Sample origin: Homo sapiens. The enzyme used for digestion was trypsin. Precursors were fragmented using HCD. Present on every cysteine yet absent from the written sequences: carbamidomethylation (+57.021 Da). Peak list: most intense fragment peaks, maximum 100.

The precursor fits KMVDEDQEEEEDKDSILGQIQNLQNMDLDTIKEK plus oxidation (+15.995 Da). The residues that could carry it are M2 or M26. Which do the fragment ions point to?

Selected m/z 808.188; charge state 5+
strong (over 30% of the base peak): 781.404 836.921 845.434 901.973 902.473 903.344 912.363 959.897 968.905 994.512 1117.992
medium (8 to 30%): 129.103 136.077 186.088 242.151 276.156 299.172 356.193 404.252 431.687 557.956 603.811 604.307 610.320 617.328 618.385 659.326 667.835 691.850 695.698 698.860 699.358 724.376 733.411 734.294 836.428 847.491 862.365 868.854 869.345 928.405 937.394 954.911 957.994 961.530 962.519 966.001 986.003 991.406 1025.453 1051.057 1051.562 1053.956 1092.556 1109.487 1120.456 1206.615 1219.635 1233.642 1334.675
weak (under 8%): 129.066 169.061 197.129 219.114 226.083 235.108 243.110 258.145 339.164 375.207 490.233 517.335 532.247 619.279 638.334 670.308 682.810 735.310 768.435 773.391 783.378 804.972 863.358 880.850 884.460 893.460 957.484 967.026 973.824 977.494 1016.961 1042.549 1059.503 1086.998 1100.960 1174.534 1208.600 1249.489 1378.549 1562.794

Modified at M2: KM[Oxidation]VDEDQEEEEDKDSILGQIQNLQNMDLDTIKEK. For y14++ at 845.434, b15++ at 912.363 and b16++ at 968.905, M2 gives a match and placement on M26 gives none.

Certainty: 0.99
What each peak is:
b16++: 968.905
y14-NH3++: 836.921
b15++: 912.363
y14++: 845.434
y17++: 994.512
y15++ iso1: 902.473
y13++: 781.404
y15++: 901.973
b15-H2O++: 903.344
b16-H2O++: 959.897
b19++: 1117.992
y10: 1206.615
y18++ iso1: 1051.562
GQ internal: 186.088
y17-NH3++: 986.003
b17++: 1025.453
y1-H2O: 129.103
y14-H2O++: 836.428
IQN internal: 356.193
LGQ internal: 299.172
b6: 734.294
y3: 404.252
QI internal: 242.151
y18++: 1051.057
y6: 733.411
b8: 991.406
y5: 618.385
y8: 961.530
y11++: 667.835
y12++: 724.376
b14++: 868.854
b18++: 1053.956
y11: 1334.675
y16++: 966.001
y11-NH3++: 659.326
b7: 862.365
b9: 1120.456
y2: 276.156
b19-NH3++: 1109.487
y10++ iso1: 604.307
b7++: 431.687
y10++: 603.811
y9: 1092.556
b6-CH4SO: 670.308
y15-NH3++: 893.460
y2-H2O: 258.145
y4: 517.335
b4: 490.233
b5: 619.279
b10: 1249.489
y18-NH3++: 1042.549
QN internal: 243.110
b20++: 1174.534
b11: 1378.549
b3: 375.207
y16-NH3++: 957.484